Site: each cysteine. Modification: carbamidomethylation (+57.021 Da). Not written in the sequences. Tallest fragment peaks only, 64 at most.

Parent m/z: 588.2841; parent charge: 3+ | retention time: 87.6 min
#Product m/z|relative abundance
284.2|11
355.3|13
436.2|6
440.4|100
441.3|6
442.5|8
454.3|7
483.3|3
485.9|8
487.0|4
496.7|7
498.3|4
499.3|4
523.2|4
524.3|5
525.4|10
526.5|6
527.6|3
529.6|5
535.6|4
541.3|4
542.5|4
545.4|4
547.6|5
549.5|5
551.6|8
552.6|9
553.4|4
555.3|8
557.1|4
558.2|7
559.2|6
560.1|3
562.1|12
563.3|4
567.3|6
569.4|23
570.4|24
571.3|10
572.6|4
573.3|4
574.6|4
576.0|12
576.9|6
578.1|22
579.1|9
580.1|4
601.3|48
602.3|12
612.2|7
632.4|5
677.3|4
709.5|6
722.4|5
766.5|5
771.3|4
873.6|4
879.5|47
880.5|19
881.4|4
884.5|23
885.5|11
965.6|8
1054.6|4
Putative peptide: EGPP(ox)GFP(ox)GLP(ox)GPP(ox)GPP(ox)GR - weak
Annotated peaks:
| m/z | ion |
|---|---|
| 284.2 | b3 |
| 355.3 | y7++ |
| 436.2 | b5-H2O |
| 440.4 | y9++ |
| 454.3 | b5 |
| 525.4 | y11++ |
| 601.3 | b6 |
| 602.3 | b6 isotope |
| 709.5 | y7 |
| 771.3 | b8 |
| 879.5 | y9 |
| 880.5 | y9 isotope |
| 884.5 | b9 |
| 885.5 | b9 isotope |
| 1054.6 | b11 |

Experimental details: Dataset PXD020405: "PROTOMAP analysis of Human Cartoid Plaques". The biological source of the sample is Homo sapiens. Sample details: material: carotid atherosclerotic plaque tissue; clinical group: carotid atherosclerosis; method: SDS-PAGE in-gel tryptic digest, label-free LC-MS/MS; fraction: gel band 1. Protease used: trypsin. Frag. method: CID. The fragment scans are low resolution (about ±0.5 m/z).